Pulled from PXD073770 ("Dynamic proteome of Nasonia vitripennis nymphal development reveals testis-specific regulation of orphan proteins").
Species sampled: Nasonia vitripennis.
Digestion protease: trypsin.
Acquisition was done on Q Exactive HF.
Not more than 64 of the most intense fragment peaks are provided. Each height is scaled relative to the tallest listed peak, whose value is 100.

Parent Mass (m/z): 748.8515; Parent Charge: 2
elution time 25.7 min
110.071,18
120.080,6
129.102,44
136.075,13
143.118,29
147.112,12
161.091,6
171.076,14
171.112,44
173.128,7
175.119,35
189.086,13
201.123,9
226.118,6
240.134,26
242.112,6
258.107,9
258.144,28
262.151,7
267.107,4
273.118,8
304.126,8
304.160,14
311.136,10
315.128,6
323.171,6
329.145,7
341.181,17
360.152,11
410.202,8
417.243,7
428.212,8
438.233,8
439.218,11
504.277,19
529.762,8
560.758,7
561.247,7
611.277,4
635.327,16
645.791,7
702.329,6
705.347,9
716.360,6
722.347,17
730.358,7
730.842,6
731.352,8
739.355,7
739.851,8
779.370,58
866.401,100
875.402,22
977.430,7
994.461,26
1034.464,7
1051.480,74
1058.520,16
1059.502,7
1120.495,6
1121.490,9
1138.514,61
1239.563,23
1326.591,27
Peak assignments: y(1) 175.119; y(2) 304.160; y(3) 417.243; y(4) 504.277; y(6) 722.347; y(7) 779.370; y(8) 866.401; y(9) 994.461; y(10) 1051.480; y(11) 1138.514; y(12) 1239.563; y(13) 1326.591; b(2) 171.112; b(3) 258.144; y(9)-NH3 977.430; y(11)-H2O 1120.495; y(11)-NH3 1121.490; y(11)-H2O^2+ 560.758; y(11)-NH3^2+ 561.247; y(12)-H2O^2+ 611.277; b(3)-H2O 240.134; b(4)-H2O 341.181; b(5)-H2O 428.212; a(2) 143.118; prec-H2O^2+ 739.851; internal-ST-CO 161.091; internal-ST-H2O 171.076; internal-SI-CO 173.128; internal-ST 189.086; internal-SI 201.123; internal-SGQ 273.118; internal-SGQS 360.152
Proposed peptides: {"VASTSGQSGSMSIER": "near certain"}
Calculated mass: 1495.6937 Da
Precursor mass error: -3.5 ppm
Share of listed intensity explained: 69%
Bonds covered: 12 of 14
Neutral mass: 1495.688 Da